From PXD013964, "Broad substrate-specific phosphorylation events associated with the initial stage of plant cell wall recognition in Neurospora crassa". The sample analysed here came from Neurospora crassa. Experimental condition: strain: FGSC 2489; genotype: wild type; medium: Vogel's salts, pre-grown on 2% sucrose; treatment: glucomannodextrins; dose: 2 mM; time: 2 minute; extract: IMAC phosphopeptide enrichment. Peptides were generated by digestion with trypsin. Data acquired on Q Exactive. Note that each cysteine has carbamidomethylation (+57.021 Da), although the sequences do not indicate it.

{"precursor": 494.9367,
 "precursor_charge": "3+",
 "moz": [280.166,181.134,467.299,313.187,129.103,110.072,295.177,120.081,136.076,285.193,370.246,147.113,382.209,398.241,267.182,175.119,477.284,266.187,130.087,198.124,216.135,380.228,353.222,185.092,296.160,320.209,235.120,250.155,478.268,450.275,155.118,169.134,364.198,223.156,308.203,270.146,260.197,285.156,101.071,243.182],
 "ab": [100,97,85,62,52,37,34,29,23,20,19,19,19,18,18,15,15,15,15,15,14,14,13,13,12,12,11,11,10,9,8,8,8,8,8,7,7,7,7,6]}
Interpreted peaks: Imm-Q 101.071, Imm-H 110.072, y1-H2O 129.103, y1-NH3 130.087, Imm-Y 136.076, y1 147.113, y2 260.197
Ranking:
- IQDPHNIELYLK (0.60)
Neutral mass: 1481.788 Da